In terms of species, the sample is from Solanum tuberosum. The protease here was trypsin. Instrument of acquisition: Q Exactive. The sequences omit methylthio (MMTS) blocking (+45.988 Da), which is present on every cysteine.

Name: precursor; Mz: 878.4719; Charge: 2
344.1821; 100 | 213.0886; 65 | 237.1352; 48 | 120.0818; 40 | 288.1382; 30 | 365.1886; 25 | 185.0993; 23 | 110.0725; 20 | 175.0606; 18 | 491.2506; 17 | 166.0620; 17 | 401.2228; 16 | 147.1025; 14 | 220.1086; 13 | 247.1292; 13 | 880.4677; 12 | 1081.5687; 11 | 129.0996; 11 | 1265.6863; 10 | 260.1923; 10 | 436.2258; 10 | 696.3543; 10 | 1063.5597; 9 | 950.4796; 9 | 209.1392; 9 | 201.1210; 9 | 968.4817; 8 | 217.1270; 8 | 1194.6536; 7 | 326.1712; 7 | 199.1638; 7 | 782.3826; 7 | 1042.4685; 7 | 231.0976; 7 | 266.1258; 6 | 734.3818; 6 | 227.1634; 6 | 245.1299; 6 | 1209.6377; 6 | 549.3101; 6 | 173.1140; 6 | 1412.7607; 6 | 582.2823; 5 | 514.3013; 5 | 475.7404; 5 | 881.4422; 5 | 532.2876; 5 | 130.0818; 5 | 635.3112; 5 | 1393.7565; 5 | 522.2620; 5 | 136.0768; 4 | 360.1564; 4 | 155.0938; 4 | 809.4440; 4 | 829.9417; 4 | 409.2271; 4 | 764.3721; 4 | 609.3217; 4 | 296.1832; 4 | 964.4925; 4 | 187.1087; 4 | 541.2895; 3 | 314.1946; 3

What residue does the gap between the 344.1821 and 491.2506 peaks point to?
The gap equals 147.0685 and corresponds to phenylalanine (F), which has a residue mass of 147.0684.

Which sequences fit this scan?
{"FPAHESLVSLLAFPDL": "99%"}

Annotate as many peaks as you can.
110.07 imm H, 120.08 imm F, 245.13 b2, 247.13 y2, 326.17 y3-H2O, 344.18 y3, 360.16 FPD internal, 475.74 b9-H2O++, 491.25 y4, 532.29 b10-H2O++, 541.29 b10++, 635.31 PAHESL internal, 764.37 b7-H2O, 782.38 b7, 950.48 b9-H2O, 968.48 b9, 1063.56 b10-H2O, 1081.57 b10, 1194.65 b11, 1265.69 b12, 1412.76 b13

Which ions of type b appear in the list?
b2, b7, b9, b10, b11, b12 and b13.

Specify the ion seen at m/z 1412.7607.
m/z 1412.7607 is labelled b13, which refers to the first 13 residues (FPAHESLVSLLAF), charge 1+.

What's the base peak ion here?
It is y3 at m/z 344.1821: the last 3 residues (PDL), charge 1+.

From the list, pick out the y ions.
y2, y3 and y4.